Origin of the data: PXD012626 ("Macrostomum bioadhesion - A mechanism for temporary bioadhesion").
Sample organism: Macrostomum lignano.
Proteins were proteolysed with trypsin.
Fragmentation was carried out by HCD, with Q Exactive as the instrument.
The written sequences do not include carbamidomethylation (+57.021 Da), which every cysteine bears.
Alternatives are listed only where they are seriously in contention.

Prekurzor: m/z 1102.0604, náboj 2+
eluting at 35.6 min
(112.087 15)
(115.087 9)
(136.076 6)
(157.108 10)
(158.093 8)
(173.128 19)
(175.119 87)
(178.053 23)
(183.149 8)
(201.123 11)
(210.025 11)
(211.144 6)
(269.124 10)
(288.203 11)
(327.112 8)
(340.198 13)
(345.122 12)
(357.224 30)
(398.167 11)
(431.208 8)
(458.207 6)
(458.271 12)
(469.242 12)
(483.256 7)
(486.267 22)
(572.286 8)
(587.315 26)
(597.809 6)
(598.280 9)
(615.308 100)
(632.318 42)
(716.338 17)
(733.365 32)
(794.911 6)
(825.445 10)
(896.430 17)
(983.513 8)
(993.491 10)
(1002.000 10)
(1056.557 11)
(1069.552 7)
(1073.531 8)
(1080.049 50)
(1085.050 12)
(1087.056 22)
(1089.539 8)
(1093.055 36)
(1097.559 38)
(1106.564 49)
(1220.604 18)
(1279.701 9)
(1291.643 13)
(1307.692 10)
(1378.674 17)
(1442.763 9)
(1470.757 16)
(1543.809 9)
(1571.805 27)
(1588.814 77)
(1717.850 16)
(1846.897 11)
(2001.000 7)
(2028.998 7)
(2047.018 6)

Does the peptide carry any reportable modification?
No.

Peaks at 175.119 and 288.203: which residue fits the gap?
Observed difference: 113.084. Matching residue: leucine or isoleucine (L/I). Residue mass: 113.084.

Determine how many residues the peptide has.
19 residues long.

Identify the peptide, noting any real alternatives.
SIREEPLSANPLYTPSCLR
Match probability: 99%

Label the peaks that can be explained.
615.31 b5; 175.12 y1; 1588.81 y14; 1106.56 y9; 632.32 y5; 1097.56 b10; 1093.06 precursor-H2O 2+; 733.37 y6; 357.22 b3; 1571.81 b14; 587.32 a5; 486.27 b4; 173.13 a2; 1220.60 y10; 716.34 y6-NH3; 896.43 y7; 1378.67 y12; 1470.76 b13; 1717.85 y15; 112.09 immonium R-NH3; 340.20 b3-NH3; 1291.64 y11; 469.24 b4-NH3; 345.12 PSC internal; 458.27 a4; 1846.90 y16; 288.20 y2; 201.12 b2; 1307.69 b12; 993.49 y17-NH3 2+; 825.45 b7; 1002.00 y17 2+; 157.11 y1-H2O; 1543.81 a14; 1442.76 a13; 1279.70 a12; 598.28 b5-NH3; 183.15 PL-CO internal; 983.51 b9; 431.21 y3-NH3; 158.09 y1-NH3; 327.11 PSC-H2O internal; 1089.54 y9-NH3; 483.26 b9-H2O 2+; 2029.00 b18; 2001.00 a18; 794.91 y14 2+; 597.81 b11 2+; 458.21 PSCL internal; 136.08 immonium Y; 211.14 PL internal

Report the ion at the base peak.
The peak at m/z 615.308 is b5: the first 5 residues (SIREE), charge 1+.

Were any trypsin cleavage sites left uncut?
Missed cleavage count: 1; located after R3.

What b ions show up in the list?
b2, b3, b4, b5, b7, b9, b10, b11, b12, b13, b14 and b18.

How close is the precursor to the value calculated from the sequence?
From the calculated m/z, 1102.0624, an error of -1.8 ppm follows.